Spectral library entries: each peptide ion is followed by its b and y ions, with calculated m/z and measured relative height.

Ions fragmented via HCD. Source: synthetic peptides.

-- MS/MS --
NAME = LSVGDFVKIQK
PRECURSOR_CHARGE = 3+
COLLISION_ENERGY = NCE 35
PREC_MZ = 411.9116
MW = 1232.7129
Product m/z	int	Annotation
138.089	2	y2²⁺
147.113	38	y1
201.123	36	b2
275.171	24	y2
308.213	2	y5²⁺
381.747	33	y6²⁺
388.255	44	y3
439.261	16	y7²⁺
467.771	75	y8²⁺
472.240	2	b5
516.350	67	y4
560.822	15	y10²⁺
615.419	44	y5
762.487	31	y6
846.472	4	b8
877.514	18	y7
934.536	100	y8

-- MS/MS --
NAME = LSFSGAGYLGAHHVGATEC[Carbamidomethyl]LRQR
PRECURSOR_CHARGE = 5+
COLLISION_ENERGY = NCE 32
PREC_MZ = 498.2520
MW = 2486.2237
Product m/z	int	Annotation
175.119	16	y1
201.123	27	b2
366.700	7	y5²⁺
442.895	12	y11³⁺
488.581	32	y12³⁺
492.245	14	b5
512.260	14	y13³⁺
531.267	100	y14³⁺
545.775	57	y9²⁺
563.282	14	b6
568.962	78	y15³⁺
595.309	57	y10²⁺
620.304	11	b7
623.316	17	y16³⁺
642.323	35	y17³⁺
663.838	62	y11²⁺
666.003	20	y18³⁺
685.010	18	y19³⁺
699.352	9	b14²⁺
714.020	12	y20³⁺
732.368	20	y12²⁺
767.886	10	y13²⁺
796.397	36	y14²⁺
852.939	17	y15²⁺
962.982	8	y17²⁺

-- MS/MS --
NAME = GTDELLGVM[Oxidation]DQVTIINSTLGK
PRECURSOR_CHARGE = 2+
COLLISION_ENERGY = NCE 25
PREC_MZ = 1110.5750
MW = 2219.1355
Product m/z	int	Annotation
147.113	9	y1
204.134	10	y2
317.218	13	y3
403.146	10	b4
505.298	22	y5
516.230	39	b5
619.341	47	y6
629.314	38	b6
686.336	14	b7
732.425	61	y7
785.404	35	b8
845.509	12	y8
852.964	36	y16²⁺
909.506	31	y17²⁺
932.439	13	b9
946.557	57	y9
1045.625	16	y10
1274.593	18	b12
1288.711	32	y12
1375.641	12	b13
1435.746	69	y13
1534.815	20	y14
1591.836	100	y15
1704.920	33	y16